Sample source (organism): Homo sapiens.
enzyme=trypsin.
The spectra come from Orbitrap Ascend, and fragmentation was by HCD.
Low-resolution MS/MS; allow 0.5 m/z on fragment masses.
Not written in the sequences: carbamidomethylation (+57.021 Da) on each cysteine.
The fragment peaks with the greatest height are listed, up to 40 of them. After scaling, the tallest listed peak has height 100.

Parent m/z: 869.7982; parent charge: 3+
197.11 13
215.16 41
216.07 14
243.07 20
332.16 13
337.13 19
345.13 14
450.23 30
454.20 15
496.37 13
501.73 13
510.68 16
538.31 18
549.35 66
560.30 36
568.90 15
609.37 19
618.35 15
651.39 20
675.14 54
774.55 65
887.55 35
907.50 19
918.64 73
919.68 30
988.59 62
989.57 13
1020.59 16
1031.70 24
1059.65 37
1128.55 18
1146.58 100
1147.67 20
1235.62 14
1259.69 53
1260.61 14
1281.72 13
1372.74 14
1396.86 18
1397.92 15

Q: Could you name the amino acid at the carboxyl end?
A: Arginine, symbol R.

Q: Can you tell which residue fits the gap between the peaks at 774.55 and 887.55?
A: They sit 113.00 apart, and that matches leucine or isoleucine (L/I) (residue mass 113.08).

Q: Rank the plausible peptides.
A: AQHIVPCTISQLLSATLVDEVFR(+10)
ID confidence: 99%
Alternative assignments: none close

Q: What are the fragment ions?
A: 332.16 = y2, 337.13 = b3, 450.23 = b4, 454.20 = b8++, 510.68 = b9++, 549.35 = b5, 560.30 = y4, 609.37 = b11-H2O++, 618.35 = b11++ or a6, 675.14 = b12++, 774.55 = y6, 887.55 = y7, 907.50 = b8, 988.59 = y8, 989.57 = y8 isotope, 1020.59 = b9, 1059.65 = y9, 1128.55 = y10-H2O, 1146.58 = y10, 1147.67 = y10 isotope, 1235.62 = b11, 1259.69 = y11, 1260.61 = y11 isotope, 1372.74 = y12

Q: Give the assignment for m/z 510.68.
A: m/z 510.68: b9++, the first 9 residues (AQHIVPCTI), charge 2+.

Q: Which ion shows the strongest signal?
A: The peak at m/z 1146.58 comes from y10, that is, the last 10 residues (SATLVDEVFR), charge 1+.

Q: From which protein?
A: Replication protein A 32 kDa subunit (RPA2, P15927), residues 43 to 65.

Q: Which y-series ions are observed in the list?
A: y2, y4, y6, y7, y8, y9, y10, y11 and y12.